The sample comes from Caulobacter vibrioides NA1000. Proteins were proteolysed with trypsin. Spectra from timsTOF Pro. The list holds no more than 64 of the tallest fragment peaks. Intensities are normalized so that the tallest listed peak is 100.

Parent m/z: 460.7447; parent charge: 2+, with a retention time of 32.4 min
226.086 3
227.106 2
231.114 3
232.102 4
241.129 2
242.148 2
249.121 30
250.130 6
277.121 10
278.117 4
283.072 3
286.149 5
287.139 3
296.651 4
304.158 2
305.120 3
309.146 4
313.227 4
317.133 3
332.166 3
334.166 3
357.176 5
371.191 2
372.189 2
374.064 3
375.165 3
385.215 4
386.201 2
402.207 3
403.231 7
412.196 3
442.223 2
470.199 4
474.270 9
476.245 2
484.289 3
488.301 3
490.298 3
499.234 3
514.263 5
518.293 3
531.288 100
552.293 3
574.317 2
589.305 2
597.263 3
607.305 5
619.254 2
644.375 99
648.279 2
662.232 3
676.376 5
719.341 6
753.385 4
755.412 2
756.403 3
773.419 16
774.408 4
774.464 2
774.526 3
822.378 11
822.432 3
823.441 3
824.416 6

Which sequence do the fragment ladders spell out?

The precursor, m/z 460.7447 with charge state 2+, has neutral mass 919.475 Da.

With water plus a proton (19.018) as the starting point, the y ladder from the C-terminus reads:
y2 304.158: +285.140 = a gap that could be E + R, or V + W
y3 403.231: +99.073 = V
y4 474.270: +71.039 = A
y5 531.288: +57.018 = G
y6 644.375: +113.087 = L/I
y7 773.419: +129.044 = E
Remaining mass between the last y ion and MH+: 147.06 = F

Reading, N- to C-terminus: FELGAV(285.140 Da) (unresolved stretches are given as masses). Mass does not tell L from I, so L stands for either.

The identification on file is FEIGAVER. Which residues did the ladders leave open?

ER weighs 285.144, for the gap of 285.140.
Peptide mass: 919.476 Da (calculated).

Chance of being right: 99%
Matched peaks: 249.121 a2, 277.121 b2, 286.149 y2-H2O, 287.139 y2-NH3, 304.158 y2, 357.176 int(GAVE), 371.191 int(EIGA), 372.189 b3-H2O, 385.215 y3-H2O, 386.201 y3-NH3, 403.231 y3, 474.270 y4, 514.263 y5-NH3, 531.288 y5, 644.375 y6, 755.412 y7-H2O, 756.403 y7-NH3, 773.419 y7